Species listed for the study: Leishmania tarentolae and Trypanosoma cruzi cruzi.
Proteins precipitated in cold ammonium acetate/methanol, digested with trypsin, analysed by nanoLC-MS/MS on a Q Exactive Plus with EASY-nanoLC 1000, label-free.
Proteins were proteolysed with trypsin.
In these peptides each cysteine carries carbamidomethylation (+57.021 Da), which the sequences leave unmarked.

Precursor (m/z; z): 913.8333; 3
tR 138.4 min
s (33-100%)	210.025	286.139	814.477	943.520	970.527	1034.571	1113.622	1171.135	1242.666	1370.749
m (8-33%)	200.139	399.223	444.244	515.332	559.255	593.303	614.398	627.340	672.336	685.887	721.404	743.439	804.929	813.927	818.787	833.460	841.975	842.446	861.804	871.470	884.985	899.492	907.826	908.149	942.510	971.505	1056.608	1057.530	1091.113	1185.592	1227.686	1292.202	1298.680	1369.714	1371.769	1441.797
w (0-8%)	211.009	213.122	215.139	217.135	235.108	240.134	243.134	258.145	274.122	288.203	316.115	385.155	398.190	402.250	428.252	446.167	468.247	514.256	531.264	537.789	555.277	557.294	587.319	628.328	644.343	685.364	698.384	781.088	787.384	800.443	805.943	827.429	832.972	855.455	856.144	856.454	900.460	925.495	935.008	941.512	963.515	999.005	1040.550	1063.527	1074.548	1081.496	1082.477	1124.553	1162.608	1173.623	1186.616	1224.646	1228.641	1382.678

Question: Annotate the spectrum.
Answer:
mz,ion
288.203,y2 +LR
402.250,y3 +N
515.332,y4 +I
614.398,y5 +V
743.439,y6 +E
814.477,y7 +A
943.520,y8 +E
1056.608,y9 +I
1113.622,y10 +G
1242.666,y11 +E
1370.749,y12 +K
685.887,y12^2
1441.797,y13 +A
721.404,y13^2
841.975,y15^2 +QL
899.492,y16^2 +D
935.008,y17^2 +A
970.527,y18^2 +A
1034.571,y19^2 +K
1091.113,y20^2 +L
1171.135,y21^2 +C
1227.686,y22^2 +L
818.787,y22^3
1292.202,y23^2 +E
861.804,y23^3
286.139,b3 +GVE
399.223,b4 +L
559.255,b5 +C
672.336,b6 +L
800.443,b7 +K
871.470,b8 +A
942.510,b9 +A
1057.530,b10 +D
1185.592,b11 +Q
593.303,b11^2
1298.680,b12 +L
1369.714,b13 +A
685.364,b13^2
813.927,b15^2 +KE
842.446,b16^2 +G
963.515,b18^2 +IE
999.005,b19^2 +A
1063.527,b20^2 +E
1224.646,y11-H2O
832.972,y15-H2O^2
833.460,y15-NH3^2
1162.608,y21-NH3^2
925.495,b9-NH3
804.929,b15-H2O^2
258.145,a3
644.343,a6
907.826,precursor-H2O^3
908.149,precursor-NH3^3
200.139,internal-KA
215.139,internal-EL-CO
243.134,internal-EL
274.122,internal-LC
428.252,internal-KEGI

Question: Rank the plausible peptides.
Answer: {"GVELCLKAADQLAKEGIEAEVINLR": "confident"}